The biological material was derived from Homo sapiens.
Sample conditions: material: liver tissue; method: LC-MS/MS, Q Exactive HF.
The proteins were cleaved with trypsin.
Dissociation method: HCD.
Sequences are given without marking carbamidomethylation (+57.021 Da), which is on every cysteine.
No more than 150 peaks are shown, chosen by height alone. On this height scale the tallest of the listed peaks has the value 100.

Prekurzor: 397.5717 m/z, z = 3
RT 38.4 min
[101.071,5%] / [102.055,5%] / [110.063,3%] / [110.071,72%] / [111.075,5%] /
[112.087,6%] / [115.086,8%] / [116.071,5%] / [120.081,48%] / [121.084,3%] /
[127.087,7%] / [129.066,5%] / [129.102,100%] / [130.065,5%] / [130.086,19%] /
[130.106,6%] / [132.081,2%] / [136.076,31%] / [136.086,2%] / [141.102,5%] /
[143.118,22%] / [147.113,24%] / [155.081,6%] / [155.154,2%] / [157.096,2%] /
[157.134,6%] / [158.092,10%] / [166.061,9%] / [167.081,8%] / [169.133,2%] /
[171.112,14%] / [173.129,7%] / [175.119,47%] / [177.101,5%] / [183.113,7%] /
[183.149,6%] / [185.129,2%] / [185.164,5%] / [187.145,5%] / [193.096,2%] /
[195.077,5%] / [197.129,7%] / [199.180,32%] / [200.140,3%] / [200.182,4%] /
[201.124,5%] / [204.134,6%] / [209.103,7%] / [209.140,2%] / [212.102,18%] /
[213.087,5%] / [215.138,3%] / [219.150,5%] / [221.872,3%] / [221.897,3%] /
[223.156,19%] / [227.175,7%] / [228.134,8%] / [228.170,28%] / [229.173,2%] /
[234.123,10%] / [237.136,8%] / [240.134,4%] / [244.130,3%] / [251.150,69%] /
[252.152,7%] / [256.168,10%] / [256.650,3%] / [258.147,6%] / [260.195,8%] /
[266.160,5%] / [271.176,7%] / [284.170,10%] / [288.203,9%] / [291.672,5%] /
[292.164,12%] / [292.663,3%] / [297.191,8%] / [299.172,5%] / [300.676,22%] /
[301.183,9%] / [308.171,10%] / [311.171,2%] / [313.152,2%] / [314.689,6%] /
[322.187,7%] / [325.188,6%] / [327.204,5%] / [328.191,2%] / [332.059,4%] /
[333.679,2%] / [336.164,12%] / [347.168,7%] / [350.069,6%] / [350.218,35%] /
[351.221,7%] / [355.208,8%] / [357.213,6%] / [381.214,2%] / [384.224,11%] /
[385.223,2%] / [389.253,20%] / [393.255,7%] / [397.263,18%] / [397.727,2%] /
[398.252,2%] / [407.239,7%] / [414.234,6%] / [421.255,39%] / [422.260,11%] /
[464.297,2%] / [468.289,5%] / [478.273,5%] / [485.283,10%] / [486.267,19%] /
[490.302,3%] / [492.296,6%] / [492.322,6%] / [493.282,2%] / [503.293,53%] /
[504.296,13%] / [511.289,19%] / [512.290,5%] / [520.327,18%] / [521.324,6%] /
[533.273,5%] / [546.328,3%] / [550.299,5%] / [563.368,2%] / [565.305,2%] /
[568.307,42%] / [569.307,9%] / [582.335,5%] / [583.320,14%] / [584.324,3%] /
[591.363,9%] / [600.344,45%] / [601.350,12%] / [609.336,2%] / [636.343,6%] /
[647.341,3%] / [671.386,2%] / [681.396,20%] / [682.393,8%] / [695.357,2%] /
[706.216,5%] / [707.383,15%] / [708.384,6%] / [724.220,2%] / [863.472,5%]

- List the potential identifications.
  LHVAVAPNTLR (confidence 0.99)

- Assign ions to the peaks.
  175.119 -> y1 | 288.203 -> y2 | 389.253 -> y3 | 503.293 -> y4 | 600.344 -> y5 | 300.676 -> y5(2+) | 671.386 -> y6 | 251.150 -> b2 | 350.218 -> b3 | 421.255 -> b4 | 520.327 -> b5 | 591.363 -> b6 | 158.092 -> y1-NH3 | 271.176 -> y2-NH3 | 485.283 -> y4-H2O | 486.267 -> y4-NH3 | 582.335 -> y5-H2O | 583.320 -> y5-NH3 | 291.672 -> y5-H2O(2+) | 292.164 -> y5-NH3(2+) | 223.156 -> a2 | 563.368 -> a6 | 308.171 -> internal HVA | 313.152 -> internal PNT | 407.239 -> internal HVAV | 110.071 -> H immonium | 112.087 -> R-NH3 immonium | 111.075 -> H immonium 13C | 252.152 -> b2 13C | 292.663 -> y5-NH3(2+) 13C | 351.221 -> b3 13C | 422.260 -> b4 13C | 504.296 -> y4 13C | 584.324 -> y5-NH3 13C | 601.350 -> y5 13C